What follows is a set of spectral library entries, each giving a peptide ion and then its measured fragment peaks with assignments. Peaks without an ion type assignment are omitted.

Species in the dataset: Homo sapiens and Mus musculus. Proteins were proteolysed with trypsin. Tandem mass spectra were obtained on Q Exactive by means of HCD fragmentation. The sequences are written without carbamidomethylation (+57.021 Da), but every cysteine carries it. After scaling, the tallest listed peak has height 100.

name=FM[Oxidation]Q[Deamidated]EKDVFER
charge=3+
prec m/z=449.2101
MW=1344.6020
| M/Z | I | annotation |
| ---: | ---: | ---: |
| 922.46 | 4 | y7 |
| 796.32 | 2 | b6 |
| 793.42 | 8 | y6 |
| 732.32 | 2 | b6-64 |
| 665.33 | 24 | y5 |
| 599.78 | 9 | y9^2 |
| 590.77 | 2 | y9-18^2 |
| 567.78 | 9 | y9-64^2 |
| 550.30 | 22 | y4 |
| 526.26 | 2 | y8^2 |
| 517.25 | 10 | y8-18^2 |
| 502.22 | 2 | Q[Deamidated]EKD internal |
| 461.74 | 3 | y7^2 |
| 451.23 | 35 | y3 |
| 434.20 | 4 | y3-17 |
| 427.88 | 6 | precursor-64^3 |
| 424.15 | 2 | b3 |
| 406.13 | 2 | M[Oxidation]Q[Deamidated]E internal |
| 398.66 | 3 | b6^2 |
| 397.22 | 4 | y6^2 |
| 360.15 | 1 | b3-64 |
| 304.16 | 10 | y2 |
| 295.11 | 4 | b2 |
| 287.14 | 2 | y2-17 |
| 277.12 | 1 | FE internal |
| 277.09 | 3 | M[Oxidation]Q[Deamidated] internal |
| 249.12 | 1 | FE-28 internal |
| 249.09 | 2 | M[Oxidation]Q[Deamidated]-28 internal |
| 231.11 | 6 | b2-64 |
| 226.12 | 3 | y3^2 |
| 175.12 | 18 | y1 |
| 158.09 | 2 | y1-17 |
| 120.08 | 100 | F immonium |
| 102.06 | 2 | E immonium |
END
P(correct): 99%